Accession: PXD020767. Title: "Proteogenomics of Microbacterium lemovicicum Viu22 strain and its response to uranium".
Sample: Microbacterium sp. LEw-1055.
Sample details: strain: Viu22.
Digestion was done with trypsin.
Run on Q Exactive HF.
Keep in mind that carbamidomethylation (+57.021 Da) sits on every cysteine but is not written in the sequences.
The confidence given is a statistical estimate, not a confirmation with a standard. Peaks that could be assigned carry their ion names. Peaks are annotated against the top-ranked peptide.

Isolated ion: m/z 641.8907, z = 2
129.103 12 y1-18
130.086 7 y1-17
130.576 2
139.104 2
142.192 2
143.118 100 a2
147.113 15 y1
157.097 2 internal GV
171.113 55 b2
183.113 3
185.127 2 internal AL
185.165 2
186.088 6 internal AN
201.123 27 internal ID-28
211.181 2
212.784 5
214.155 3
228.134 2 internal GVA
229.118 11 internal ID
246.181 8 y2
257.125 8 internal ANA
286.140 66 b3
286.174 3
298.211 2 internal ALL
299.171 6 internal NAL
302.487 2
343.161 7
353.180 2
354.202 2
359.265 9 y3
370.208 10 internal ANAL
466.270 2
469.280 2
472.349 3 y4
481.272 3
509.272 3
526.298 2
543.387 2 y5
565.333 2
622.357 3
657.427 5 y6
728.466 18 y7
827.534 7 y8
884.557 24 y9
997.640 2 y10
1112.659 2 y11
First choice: GIDLGVANALLVK (prob. 0.99)
Modified residues: none; Elemental formula: C58H103N15O17; Mass error: +0.9 ppm; Matched intensity: 89%; Cleavages seen: 11 of 12; Precursor neutral mass: 1281.767 Da; Residues the ladder does not order: G1-I2